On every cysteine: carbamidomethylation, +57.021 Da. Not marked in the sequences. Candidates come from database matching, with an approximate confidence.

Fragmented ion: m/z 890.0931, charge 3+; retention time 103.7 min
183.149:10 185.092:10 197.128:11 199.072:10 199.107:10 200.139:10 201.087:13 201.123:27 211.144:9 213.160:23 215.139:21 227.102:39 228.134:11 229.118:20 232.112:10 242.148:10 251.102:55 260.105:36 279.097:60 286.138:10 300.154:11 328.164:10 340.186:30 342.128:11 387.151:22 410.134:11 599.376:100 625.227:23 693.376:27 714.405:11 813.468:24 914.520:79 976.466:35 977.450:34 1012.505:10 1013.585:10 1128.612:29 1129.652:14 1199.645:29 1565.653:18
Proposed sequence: DYMQSPSDSPFTLADVTVDPELIK - fairly high
Mods: none; Chemical formula: C118H182N26O42S; Monoisotopic mass: 2667.2626 Da; Mass error: -1.9 ppm; Intensity explained: 72%; Backbone bonds with an ion: 10 of 23; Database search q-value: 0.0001; From protein: Coatomer subunit gamma (PANT1444_LOCUS10845, A0A7S0ENX7); Residues: 600-623; Species: Phaeocystis antarctica; Measured neutral mass: 2667.257 Da
Peak labels: 185.09: int. SP; 197.13: int. TL-H2O; 199.11: int. PE-CO; 201.12: int. VT; 215.14: int. TL; 227.10: int. PE; 232.11: int. MQ-CO; 251.10: a(2); 260.11: int. MQ; 279.10: b(2); 286.14: int. ADV; 300.15: int. LAD; 340.19: int. PEL; 342.13: int. DPE; 387.15: int. SPSD; 410.13: b(3); 599.38: y(5); 625.23: b(5); 714.41: y(6); 813.47: y(7); 914.52: y(8); 1013.59: y(9); 1128.61: y(10); 1199.65: y(11)

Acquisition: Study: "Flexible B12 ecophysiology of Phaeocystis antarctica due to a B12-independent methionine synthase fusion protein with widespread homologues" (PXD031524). Sample origin: Phaeocystis antarctica. Protease used: trypsin. The experiment used Q Exactive as its mass spectrometer.